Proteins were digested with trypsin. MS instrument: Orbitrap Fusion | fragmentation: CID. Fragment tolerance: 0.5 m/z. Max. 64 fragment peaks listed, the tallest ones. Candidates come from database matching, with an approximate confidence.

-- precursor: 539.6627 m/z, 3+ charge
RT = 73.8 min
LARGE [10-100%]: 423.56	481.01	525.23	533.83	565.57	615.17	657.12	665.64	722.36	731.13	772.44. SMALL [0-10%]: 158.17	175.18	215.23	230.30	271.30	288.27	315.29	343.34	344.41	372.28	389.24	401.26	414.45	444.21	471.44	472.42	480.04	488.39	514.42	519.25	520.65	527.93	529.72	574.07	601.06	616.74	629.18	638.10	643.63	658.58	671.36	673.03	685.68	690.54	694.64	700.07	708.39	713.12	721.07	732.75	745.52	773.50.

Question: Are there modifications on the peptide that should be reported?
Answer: Modified: yes (a TMT 6/10/11-plex tag on the N-terminus and a TMT 6/10/11-plex tag on K6).

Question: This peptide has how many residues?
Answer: 10 amino acid residues.

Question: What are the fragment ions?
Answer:
481.01: y6²⁺
423.56: y5²⁺
722.36: b9²⁺
665.64: b8²⁺
533.83: prec-H2O³⁺
772.44: b5
615.17: b7²⁺
565.57: b6²⁺
638.10: y9²⁺
713.12: b9-H2O²⁺
773.50: b5 isotope
175.18: y1
343.34: b1
574.07: y8²⁺

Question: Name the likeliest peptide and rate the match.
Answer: (tmt)-LQADDK(tmt)VTLR - near certain, 99%

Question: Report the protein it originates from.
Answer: Aconitate hydratase, mitochondrial (PAPYR_5378, A0ABQ8UQ67), residues 713 to 722 (other genes whose proteins hold it: 1).

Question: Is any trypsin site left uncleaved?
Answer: missed=1; after K6.